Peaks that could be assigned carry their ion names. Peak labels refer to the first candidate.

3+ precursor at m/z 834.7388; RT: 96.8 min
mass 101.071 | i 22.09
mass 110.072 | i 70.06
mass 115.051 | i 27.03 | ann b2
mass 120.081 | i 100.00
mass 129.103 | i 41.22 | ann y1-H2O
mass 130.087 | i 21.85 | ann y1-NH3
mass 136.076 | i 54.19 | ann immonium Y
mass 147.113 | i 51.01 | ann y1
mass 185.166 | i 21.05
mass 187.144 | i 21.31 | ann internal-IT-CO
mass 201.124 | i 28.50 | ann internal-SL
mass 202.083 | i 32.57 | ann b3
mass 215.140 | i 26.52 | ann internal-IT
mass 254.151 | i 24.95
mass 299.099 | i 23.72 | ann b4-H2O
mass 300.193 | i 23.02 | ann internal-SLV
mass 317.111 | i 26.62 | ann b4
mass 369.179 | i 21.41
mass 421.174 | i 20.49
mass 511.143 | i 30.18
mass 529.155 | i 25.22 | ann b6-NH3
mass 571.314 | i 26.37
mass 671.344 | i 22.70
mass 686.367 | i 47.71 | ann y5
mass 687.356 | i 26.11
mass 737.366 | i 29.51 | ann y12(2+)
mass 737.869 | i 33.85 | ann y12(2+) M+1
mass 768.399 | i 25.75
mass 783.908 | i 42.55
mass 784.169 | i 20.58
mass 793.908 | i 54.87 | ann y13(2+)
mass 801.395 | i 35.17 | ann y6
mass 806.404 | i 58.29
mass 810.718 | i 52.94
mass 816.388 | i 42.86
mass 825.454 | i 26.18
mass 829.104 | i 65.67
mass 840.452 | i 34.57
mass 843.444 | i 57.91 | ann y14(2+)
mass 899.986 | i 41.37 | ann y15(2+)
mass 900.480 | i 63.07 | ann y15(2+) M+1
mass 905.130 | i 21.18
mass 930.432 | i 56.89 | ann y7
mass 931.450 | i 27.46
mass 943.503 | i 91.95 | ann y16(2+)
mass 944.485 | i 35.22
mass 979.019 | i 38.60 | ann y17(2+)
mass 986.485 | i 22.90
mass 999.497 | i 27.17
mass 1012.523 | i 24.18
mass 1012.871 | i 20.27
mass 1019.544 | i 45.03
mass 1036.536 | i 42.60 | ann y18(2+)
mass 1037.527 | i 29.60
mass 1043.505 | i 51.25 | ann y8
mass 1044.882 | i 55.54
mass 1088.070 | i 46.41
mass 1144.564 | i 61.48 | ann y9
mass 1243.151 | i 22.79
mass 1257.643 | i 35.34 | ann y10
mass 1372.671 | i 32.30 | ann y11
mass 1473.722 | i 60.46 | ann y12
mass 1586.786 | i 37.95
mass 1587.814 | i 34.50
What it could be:
1) GGSDNDASLVITDLTLEDYGRYK (0.99)
Chemical formula: C107H168N28O41
Bonds covered: 18 of 22
Source protein: Hyaluronan and proteoglycan link protein 1 (Hapln1, Q9QUP5)
Protein positions: 118-140
Taxon: Mus musculus
Neutral mass: 2501.195 Da
Order not fixed by the main ion series: Y19-Y22

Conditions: The sample material stems from Mus musculus. Experimental condition: strain: C57BL/10J; extract: SDS lysate, MED FASP LysC and trypsin digest. Peptides were generated by digestion with trypsin. Fragmentation: HCD; instrument: Q Exactive HF.